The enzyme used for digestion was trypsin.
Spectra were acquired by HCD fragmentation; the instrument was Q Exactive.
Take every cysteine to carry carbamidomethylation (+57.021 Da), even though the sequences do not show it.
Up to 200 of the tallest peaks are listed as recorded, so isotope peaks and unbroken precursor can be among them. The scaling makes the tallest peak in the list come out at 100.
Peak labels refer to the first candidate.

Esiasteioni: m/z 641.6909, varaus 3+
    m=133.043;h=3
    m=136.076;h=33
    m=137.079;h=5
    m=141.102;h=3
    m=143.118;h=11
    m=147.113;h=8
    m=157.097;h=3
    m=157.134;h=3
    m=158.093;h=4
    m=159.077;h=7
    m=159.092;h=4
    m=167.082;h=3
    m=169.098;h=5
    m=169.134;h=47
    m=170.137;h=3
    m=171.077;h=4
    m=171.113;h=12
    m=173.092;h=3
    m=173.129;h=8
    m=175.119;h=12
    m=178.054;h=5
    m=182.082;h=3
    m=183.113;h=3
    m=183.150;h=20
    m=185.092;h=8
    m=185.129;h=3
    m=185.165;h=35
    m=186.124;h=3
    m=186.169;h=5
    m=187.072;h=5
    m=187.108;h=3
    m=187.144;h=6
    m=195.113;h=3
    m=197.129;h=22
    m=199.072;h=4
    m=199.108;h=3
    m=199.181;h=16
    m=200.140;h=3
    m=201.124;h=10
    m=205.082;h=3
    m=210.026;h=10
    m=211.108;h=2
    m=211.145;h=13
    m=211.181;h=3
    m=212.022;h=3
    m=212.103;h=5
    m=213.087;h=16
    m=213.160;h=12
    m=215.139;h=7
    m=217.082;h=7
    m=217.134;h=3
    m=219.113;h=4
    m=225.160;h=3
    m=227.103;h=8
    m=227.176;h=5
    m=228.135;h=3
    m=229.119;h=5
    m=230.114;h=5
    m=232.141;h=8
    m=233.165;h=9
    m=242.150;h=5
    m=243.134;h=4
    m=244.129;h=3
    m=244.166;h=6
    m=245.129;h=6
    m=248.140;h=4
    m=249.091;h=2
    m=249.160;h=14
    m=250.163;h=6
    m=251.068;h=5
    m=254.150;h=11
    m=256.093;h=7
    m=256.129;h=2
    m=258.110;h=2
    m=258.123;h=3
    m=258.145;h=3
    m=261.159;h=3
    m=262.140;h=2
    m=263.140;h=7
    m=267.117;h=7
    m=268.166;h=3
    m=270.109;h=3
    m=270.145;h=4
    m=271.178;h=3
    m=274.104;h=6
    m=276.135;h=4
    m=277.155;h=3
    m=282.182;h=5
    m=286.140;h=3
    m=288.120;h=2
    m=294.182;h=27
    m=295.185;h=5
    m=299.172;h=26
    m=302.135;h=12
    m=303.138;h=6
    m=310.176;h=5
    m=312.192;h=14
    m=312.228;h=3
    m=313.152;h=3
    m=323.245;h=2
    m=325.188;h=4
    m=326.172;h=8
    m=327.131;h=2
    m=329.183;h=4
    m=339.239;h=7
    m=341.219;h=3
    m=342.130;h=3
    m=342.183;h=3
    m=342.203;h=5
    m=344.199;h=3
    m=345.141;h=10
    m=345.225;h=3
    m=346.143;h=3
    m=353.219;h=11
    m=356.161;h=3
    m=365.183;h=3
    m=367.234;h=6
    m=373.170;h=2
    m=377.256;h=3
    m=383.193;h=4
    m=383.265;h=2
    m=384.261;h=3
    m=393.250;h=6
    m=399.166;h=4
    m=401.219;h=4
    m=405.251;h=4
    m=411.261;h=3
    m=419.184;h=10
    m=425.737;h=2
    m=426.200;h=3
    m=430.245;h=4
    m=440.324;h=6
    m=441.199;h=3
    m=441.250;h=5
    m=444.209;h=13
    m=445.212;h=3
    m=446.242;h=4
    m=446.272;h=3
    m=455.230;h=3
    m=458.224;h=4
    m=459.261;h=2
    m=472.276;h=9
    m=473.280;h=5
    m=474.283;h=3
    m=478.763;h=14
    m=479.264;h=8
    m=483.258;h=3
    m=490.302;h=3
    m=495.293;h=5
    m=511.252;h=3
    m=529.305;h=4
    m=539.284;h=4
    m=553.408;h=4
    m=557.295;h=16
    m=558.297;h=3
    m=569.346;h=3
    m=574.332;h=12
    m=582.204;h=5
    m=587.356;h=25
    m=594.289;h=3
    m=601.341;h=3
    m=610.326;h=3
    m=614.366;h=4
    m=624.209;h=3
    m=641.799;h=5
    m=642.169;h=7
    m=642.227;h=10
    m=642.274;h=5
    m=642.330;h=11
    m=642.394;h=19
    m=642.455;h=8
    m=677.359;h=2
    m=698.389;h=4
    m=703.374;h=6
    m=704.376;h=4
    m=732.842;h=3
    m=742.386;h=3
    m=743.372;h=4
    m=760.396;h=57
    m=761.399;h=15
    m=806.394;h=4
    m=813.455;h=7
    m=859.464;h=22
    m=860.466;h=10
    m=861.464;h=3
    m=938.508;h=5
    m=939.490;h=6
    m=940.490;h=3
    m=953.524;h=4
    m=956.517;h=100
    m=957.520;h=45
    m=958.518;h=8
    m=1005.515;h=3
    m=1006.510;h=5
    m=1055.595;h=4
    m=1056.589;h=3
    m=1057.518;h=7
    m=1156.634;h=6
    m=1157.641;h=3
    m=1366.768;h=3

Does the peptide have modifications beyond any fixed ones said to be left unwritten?
No, nothing to report.

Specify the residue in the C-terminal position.
It is arginine (R).

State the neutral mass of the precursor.
Result 1922.051 Da; calc: (m/z − 1.00728) × 3.

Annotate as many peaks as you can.
175.119 y1+, 232.141 y2+, 345.225 y3+, 446.272 y4+, 574.332 y5+, 703.374 y6+, 760.396 y7+, 859.464 y8+, 956.517 y9+, 478.763 y9++, 1055.595 y10+, 1156.634 y11+, 1366.768 y13+, 213.160 b2+, 557.295 b6+, 158.093 y1-NH3+, 742.386 y7-H2O+, 743.372 y7-NH3+, 938.508 y9-H2O+, 939.490 y9-NH3+, 310.176 b3-H2O+, 539.284 b6-H2O+, 185.165 a2+, 212.103 int TGA-H2O, 230.114 int TGA, 254.150 int PVG, 256.093 int DTG-H2O, 274.104 int DTG, 282.182 int API, 286.140 int VGE, 294.182 int PIT-H2O, 312.192 int PIT, 345.141 int DTGA, 353.219 int VPVG, 383.193 int PVGE, 411.261 int PITV, 511.252 int PVGEQ, 186.169 a2+ isotope, 295.185 int PIT-H2O isotope, 346.143 int DTGA isotope, 479.264 y9++ isotope, 558.297 b6+ isotope, 704.376 y6+ isotope, 761.399 y7+ isotope, 860.466 y8+ isotope, 861.464 y8+ 2nd isotope, 940.490 y9-NH3+ isotope, 957.520 y9+ isotope, 958.518 y9+ 2nd isotope, 1056.589 y10+ isotope, 1157.641 y11+ isotope

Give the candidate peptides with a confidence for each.
VIDTGAPITVPVGEQTLGR
Assignment confidence: 0.99
Not ruled out: none close

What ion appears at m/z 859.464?
The peak at m/z 859.464 is the ion y8+, which here means the last 8 residues (VGEQTLGR), charge 1+.

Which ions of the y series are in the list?
y1, y2, y3, y4, y5, y6, y7, y8, y9, y10, y11 and y13.